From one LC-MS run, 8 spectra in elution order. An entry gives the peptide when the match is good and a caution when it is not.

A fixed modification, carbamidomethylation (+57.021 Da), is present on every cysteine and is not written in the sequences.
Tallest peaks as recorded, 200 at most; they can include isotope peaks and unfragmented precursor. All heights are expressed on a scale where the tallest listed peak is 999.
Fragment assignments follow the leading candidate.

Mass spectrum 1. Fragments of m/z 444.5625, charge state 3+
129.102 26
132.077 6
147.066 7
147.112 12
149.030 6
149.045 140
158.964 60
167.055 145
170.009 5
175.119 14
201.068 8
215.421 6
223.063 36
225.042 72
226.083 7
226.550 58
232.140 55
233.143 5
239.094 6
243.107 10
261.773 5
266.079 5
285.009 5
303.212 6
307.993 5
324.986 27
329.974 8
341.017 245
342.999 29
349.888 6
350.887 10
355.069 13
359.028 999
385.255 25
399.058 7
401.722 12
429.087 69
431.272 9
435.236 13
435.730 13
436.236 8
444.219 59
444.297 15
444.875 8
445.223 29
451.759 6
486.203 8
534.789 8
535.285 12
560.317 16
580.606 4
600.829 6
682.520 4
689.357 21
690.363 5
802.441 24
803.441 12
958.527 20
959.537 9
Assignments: 147.112 [y1 +K] | 303.212 [y2 +R] | 431.272 [y3 +Q] | 560.317 [y4 +E] | 689.357 [y5 +E] | 802.441 [y6 +L] | 401.722 [y6^2] | 958.527 [y8 +GV] | 129.102 [y1-18] | 534.789 [y9-18^2] | 535.285 [y9-17^2] | 690.363 [y5 M+1] | 803.441 [y6 M+1] | 959.537 [y8 M+1]
Best hit: MNQGVLEEQRK
Est. probability: 90%
Modified residues: none
Error: -0.5 ppm
Intensity explained: 8%

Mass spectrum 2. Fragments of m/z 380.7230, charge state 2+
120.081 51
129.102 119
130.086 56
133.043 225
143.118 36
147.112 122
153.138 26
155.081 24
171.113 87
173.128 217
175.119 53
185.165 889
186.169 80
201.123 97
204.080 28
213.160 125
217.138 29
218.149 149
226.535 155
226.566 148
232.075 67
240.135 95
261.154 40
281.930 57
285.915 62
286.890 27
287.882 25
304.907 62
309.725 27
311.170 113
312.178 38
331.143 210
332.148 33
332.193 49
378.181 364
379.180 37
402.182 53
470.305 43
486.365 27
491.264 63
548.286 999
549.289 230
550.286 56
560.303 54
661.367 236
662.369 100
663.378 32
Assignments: 147.112 [y1 +K] | 218.149 [y2 +A] | 378.181 [y3 +C] | 491.264 [y4 +L] | 548.286 [y5 +G] | 661.367 [y6 +I] | 213.160 [b2 +VI] | 129.102 [y1-18] | 130.086 [y1-17] | 201.123 [y2-17] | 185.165 [a2] | 143.118 [int(IG-28)] | 171.113 [int(IG)] | 204.080 [int(CA-28)] | 232.075 [int(CA)] | 331.143 [int(GLC)] | 402.182 [int(GLCA)] | 133.043 [C(cam) immonium] | 186.169 [a2 M+1] | 332.148 [int(GLC) M+1] | 379.180 [y3 M+1] | 549.289 [y5 M+1] | 662.369 [y6 M+1] | 663.378 [y6 M+2]
Best hit: VIGLCAK
Est. probability: 99%
Modified residues: only the fixed ones
Error: +0.2 ppm
Intensity explained: 75%
From protein: Glycoside hydrolase family 5 domain-containing protein (FOMPIDRAFT_127526, S8EBG0)

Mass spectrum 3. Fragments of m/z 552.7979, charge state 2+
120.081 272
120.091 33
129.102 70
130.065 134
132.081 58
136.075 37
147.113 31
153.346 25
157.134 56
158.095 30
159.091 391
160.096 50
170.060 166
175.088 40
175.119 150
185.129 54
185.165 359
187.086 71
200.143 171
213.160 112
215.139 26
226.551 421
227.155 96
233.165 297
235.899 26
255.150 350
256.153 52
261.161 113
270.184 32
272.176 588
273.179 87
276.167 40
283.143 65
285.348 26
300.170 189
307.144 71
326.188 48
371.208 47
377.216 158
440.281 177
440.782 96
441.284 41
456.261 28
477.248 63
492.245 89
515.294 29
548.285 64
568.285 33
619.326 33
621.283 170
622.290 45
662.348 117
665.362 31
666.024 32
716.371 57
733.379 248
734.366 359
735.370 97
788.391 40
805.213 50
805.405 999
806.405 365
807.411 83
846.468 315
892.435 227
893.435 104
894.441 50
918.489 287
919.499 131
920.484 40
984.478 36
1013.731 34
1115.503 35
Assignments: 147.113 [y1 +K] | 307.144 [y2 +C] | 477.248 [y4 +GL] | 548.285 [y5 +A] | 734.366 [y6 +W] | 892.435 [y8 +GT] | 213.160 [b2 +VL] | 270.184 [b3 +G] | 129.102 [y1-18] | 185.165 [a2] | 159.091 [W immonium] | 160.096 [W immonium M+1] | 735.370 [y6 M+1] | 893.435 [y8 M+1] | 894.441 [y8 M+2]
Best hit: VLGTWAGLCK
Est. probability: 99%
Modified residues: only the fixed ones
Error: +1.4 ppm
Intensity explained: 22%

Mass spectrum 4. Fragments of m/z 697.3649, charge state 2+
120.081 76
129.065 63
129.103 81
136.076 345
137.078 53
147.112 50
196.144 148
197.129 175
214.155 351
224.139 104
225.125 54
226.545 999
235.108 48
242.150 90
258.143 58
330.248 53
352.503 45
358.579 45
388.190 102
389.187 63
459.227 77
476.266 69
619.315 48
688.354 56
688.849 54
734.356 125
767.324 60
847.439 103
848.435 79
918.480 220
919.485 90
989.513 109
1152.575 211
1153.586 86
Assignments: 147.112 [y1 +K] | 476.266 [y4 +TVE] | 734.356 [y6 +EE] | 847.439 [y7 +I] | 918.480 [y8 +A] | 989.513 [y9 +A] | 1152.575 [y10 +Y] | 242.150 [b2 +QI] | 129.103 [y1-18] | 258.143 [y2-18] | 224.139 [b2-18] | 225.125 [b2-17] | 388.190 [b3-17] | 459.227 [b4-17] | 214.155 [a2] | 688.354 [precursor-18^2] | 235.108 [int(YA)] | 136.076 [Y immonium] | 137.078 [Y immonium M+1] | 848.435 [y7 M+1] | 919.485 [y8 M+1] | 1153.586 [y10 M+1]
Best hit: QIYAAIEETVEK
Est. probability: 99%
Modified residues: none
Error: +1.1 ppm
Intensity explained: 58%
From protein: NAD-binding protein (FOMPIDRAFT_158592, S8FWU7)

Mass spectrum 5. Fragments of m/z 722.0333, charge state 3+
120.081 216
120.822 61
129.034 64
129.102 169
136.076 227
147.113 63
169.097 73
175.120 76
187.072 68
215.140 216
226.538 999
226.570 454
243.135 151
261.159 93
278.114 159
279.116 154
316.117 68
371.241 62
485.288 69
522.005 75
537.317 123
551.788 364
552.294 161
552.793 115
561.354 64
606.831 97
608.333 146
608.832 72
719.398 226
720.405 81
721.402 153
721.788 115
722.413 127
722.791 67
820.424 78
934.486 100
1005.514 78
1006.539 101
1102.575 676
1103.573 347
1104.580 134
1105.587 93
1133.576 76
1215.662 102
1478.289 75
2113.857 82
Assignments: 175.120 [y1 +R] | 371.241 [y3 +PV] | 485.288 [y4 +N] | 719.398 [y6 +PH] | 934.486 [y8 +NT] | 1005.514 [y9 +A] | 1102.575 [y10 +P] | 551.788 [y10^2] | 1215.662 [y11 +L] | 608.333 [y11^2] | 243.135 [b2 +IE] | 215.140 [a2] | 169.097 [int(PA)] | 187.072 [int(EG)] | 261.159 [int(FL)] | 279.116 [int(MF)] | 316.117 [int(EEG)] | 120.081 [F immonium] | 552.294 [y10^2 M+1] | 552.793 [y10^2 M+2] | 608.832 [y11^2 M+1] | 720.405 [y6 M+1] | 1103.573 [y10 M+1] | 1104.580 [y10 M+2] | 1105.587 [y10 M+3]
Best hit: IEEGEMFLLPANTPHNPVR
Est. probability: 99%
Modified residues: none
Error: -0.1 ppm
Intensity explained: 53%

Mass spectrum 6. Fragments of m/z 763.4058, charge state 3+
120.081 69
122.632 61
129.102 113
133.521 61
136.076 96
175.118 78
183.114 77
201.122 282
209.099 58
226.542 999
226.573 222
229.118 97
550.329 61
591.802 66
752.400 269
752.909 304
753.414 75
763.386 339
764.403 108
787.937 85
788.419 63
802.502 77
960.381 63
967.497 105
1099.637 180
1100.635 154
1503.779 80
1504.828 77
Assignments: 802.502 [y7] | 1099.637 [y10 +PEA] | 550.329 [y10^2] | 1503.779 [y14] | 752.400 [y14^2] | 787.937 [y15^2 +A] | 229.118 [b2 +EV] | 129.102 [y1-18] | 201.122 [a2] | 136.076 [Y immonium] | 1100.635 [y10 M+1]
Best hit: EVSDGIIAPGYSPEALDVLSKK
Est. probability: 60%
Other possibilities: anything else (prob. 40%)

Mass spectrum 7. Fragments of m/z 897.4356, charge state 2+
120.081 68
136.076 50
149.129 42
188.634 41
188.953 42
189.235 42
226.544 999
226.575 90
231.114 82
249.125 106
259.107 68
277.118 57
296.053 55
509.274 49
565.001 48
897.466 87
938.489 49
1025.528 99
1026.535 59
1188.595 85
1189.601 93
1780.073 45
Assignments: 509.274 [y4] | 938.489 [y8] | 1025.528 [y9 +S] | 1188.595 [y10 +Y] | 277.118 [b2 +EF] | 259.107 [b2-18] | 249.125 [a2] | 120.081 [F immonium] | 136.076 [Y immonium] | 1026.535 [y9 M+1] | 1189.601 [y10 M+1]
Best hit: EFESIYSSTIQTFNK
Est. probability: 45%
Other possibilities: EFESIYSSTLQTFNK (prob. 45%)
Leucine and isoleucine cannot be told apart here.

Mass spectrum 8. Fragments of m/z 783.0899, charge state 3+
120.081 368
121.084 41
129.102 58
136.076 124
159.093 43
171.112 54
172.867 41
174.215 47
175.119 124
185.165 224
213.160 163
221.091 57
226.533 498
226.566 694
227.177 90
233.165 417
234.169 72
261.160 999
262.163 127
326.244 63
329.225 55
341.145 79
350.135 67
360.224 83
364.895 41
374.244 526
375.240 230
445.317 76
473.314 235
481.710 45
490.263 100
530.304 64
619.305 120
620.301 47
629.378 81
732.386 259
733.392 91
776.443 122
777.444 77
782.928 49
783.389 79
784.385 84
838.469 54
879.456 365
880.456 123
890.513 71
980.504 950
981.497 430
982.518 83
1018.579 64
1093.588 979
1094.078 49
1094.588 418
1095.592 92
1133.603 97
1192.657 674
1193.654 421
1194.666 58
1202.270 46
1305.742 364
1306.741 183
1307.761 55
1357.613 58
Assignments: 175.119 [y1 +R] | 530.304 [y4 +QNL] | 629.378 [y5 +V] | 776.443 [y6 +F] | 1018.579 [y8 +EI] | 1133.603 [y9 +D] | 221.091 [b2 +GY] | 350.135 [b3 +E] | 120.081 [F immonium] | 136.076 [Y immonium] | 121.084 [F immonium M+1] | 777.444 [y6 M+1]
Best hit: GYEVLLLTDPLDEIFVQNLR
Est. probability: 90%
Modified residues: none
Error: +0.3 ppm
Intensity explained: 10%

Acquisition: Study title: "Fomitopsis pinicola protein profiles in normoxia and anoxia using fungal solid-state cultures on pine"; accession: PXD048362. Organism of origin: Fomitopsis pinicola. Shotgun proteomics compared the brown-rot fungus Fomitopsis pinicola grown in solid-state culture on pine wood under normoxia (air) and anoxia (nitrogen). The aim was to characterise the molecular changes, including wood-degrading enzymes, induced by each atmosphere. The proteins underwent trypsin digestion. MS/MS acquired on Orbitrap Exploris 480.